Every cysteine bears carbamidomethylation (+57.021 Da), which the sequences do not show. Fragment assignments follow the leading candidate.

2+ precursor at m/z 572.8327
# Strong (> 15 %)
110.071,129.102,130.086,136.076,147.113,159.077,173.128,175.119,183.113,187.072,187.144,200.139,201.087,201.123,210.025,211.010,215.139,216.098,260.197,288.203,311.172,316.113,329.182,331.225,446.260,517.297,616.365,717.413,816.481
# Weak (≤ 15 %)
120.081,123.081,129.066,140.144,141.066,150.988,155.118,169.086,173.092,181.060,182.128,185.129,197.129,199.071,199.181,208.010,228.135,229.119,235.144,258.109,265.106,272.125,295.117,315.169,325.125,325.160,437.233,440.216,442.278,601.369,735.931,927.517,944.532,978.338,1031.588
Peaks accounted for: 129.102 -> y1-H2O+, 130.086 -> y1-NH3+, 147.113 -> y1+, 173.128 -> a2+, 183.113 -> b2-H2O+, 201.123 -> b2+, 258.109 -> internal ADA, 260.197 -> y2+, 311.172 -> b3-H2O+, 315.169 -> internal SQV, 329.182 -> b3+, 446.260 -> y4+, 517.297 -> y5+, 616.365 -> y6+, 717.413 -> y7+, 816.481 -> y8+, 927.517 -> y9-NH3+, 944.532 -> y9+
Call: LSQVTVADALK, probability 99%
Mods: none; Chemical formula: C50H89N13O17; Monoisotopic mass: 1143.6499 Da; Precursor error: +0.8 ppm; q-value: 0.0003; Precursor neutral mass: 1143.651 Da

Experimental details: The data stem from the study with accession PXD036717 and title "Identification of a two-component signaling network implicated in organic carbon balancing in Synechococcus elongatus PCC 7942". Source species: Synechococcus elongatus PCC 7942 = FACHB-805. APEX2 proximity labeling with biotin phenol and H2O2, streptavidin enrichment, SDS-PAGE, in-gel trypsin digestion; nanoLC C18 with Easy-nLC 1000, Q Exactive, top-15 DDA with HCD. Sample details: strain: PCC 7942; material: cells; genotype: sucrose export strain (CscB-SPS); extract: streptavidin-enriched biotinylated proteins; comparison: RpaA-APEX2 bait versus parent strain without fusion. Protease used: trypsin. For these measurements the instrument was Q Exactive. These are deconvoluted peaks, so an ion of higher charge, the precursor included, can appear at its 1+ m/z.